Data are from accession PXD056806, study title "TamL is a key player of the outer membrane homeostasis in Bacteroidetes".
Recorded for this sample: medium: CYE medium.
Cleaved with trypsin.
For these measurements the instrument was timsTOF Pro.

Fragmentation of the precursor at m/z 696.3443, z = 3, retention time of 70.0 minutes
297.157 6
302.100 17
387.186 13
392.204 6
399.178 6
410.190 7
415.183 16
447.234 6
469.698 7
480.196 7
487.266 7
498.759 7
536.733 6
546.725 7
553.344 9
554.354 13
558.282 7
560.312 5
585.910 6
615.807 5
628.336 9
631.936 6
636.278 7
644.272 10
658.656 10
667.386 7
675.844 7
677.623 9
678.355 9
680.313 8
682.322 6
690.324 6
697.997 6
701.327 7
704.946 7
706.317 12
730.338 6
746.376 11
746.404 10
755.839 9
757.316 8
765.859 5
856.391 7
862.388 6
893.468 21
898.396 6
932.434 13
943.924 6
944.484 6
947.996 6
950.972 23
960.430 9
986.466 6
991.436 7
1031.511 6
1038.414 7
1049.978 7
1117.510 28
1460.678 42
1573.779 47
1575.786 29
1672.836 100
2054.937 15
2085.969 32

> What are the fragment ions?
1117.510 (y8) | 615.807 (y9^2 +I) | 680.313 (y10^2 +E) | 1460.678 (y11 +T) | 1573.779 (y12 +I) | 1672.836 (y13 +V) | 893.468 (y14^2 +I) | 950.972 (y15^2 +D) | 302.100 (b3 +GED) | 415.183 (b4 +I) | 387.186 (a4)

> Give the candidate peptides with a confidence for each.
GEDIVITEIRDQYYNMK
How sure: 0.99
Other contenders: none